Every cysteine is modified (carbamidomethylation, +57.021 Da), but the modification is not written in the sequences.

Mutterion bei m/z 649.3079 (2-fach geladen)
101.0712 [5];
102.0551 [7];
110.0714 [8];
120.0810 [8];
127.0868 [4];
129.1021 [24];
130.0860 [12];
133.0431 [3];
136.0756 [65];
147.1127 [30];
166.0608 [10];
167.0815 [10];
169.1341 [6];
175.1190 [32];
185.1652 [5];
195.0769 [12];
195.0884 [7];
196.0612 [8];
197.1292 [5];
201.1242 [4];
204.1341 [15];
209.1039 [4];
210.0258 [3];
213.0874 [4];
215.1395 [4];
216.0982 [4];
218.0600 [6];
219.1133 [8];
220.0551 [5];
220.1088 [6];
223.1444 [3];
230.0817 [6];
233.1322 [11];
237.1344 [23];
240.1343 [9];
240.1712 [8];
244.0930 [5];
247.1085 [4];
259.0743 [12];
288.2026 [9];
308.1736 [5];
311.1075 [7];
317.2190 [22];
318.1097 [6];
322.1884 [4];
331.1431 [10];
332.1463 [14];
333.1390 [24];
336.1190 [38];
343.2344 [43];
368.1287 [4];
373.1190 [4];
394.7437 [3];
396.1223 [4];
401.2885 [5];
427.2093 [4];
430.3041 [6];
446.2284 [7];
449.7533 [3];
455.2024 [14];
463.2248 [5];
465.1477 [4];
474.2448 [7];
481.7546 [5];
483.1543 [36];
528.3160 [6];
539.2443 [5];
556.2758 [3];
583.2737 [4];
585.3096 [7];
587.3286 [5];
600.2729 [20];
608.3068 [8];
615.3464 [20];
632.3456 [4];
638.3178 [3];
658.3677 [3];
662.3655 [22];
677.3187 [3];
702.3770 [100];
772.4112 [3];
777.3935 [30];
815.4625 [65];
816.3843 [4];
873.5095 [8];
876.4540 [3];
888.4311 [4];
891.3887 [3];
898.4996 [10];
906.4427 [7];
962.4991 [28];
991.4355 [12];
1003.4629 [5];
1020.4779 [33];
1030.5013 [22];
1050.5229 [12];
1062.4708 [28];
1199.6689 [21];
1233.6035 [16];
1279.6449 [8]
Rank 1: DGYM[Oxidation]ISSGQPVK
Confidence: almost certain
Molecular formula: C55H88N14O20S
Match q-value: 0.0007
Precursor neutral mass: 1296.601 Da
Residues the ladder does not order: D1-Y3, G8-Q9, P10-V11
Peak labels: 147.11: y1 +K, 343.23: y3 +PV, 528.32: y5 +GQ, 615.35: y6 +S, 308.17: y6(2+), 702.38: y7 +S, 815.46: y8 +I, 962.50: y9 +M[Oxidation], 481.75: y9(2+), 336.12: b3 +DGY, 483.15: b4 +M[Oxidation], 129.10: y1-H2O, 130.09: y1-NH3, 898.50: y9-CH4SO, 449.75: y9-CH4SO(2+), 318.11: b3-H2O, 465.15: b4-H2O, 891.39: b9-CH4SO, 368.13: int(GYM[Oxidation]), 101.07: immonium Q, 136.08: immonium Y

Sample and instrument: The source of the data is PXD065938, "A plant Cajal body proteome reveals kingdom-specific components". The sample material stems from Nicotiana benthamiana. Conditions of this sample: material: leaf nuclear fractions and isolated Cajal bodies; extract: fluorescence-activated sorted nuclei and particles, crosslink reversed; method: label-free, Orbitrap Exploris 480, top20 HCD; pooled peak list. Digested with trypsin. Where isotope peaks gave a fragment's charge, it was converted to its singly charged m/z.